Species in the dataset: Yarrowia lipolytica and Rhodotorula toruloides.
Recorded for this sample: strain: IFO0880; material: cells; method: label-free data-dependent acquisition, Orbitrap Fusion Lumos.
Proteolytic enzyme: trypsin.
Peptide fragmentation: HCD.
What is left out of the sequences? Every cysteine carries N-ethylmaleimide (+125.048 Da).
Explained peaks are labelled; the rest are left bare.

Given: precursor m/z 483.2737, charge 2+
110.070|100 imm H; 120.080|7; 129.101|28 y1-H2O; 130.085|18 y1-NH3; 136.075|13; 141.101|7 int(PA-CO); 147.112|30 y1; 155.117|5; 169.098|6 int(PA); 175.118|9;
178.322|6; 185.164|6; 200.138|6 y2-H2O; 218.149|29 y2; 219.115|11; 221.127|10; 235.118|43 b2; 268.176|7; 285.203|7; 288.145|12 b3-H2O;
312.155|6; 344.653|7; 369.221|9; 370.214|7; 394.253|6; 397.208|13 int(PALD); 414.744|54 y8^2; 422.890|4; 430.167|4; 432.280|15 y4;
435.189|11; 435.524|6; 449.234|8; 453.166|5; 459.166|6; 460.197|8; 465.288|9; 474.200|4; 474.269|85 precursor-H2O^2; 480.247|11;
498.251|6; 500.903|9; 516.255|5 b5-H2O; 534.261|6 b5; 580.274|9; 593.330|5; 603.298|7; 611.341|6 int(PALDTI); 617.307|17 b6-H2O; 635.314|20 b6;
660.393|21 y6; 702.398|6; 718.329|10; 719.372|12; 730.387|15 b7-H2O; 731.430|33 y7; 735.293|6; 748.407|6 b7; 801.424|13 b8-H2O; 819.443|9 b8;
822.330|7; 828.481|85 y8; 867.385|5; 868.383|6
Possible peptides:
* HPALDTIAK	high
Elemental formula: C43H72N12O13; Precursor mass error: -1.4 ppm; Matched intensity: 71%; Bonds covered: 7 of 8; Precursor neutral mass: 964.533 Da; Residues whose order the peaks leave open: L4-D5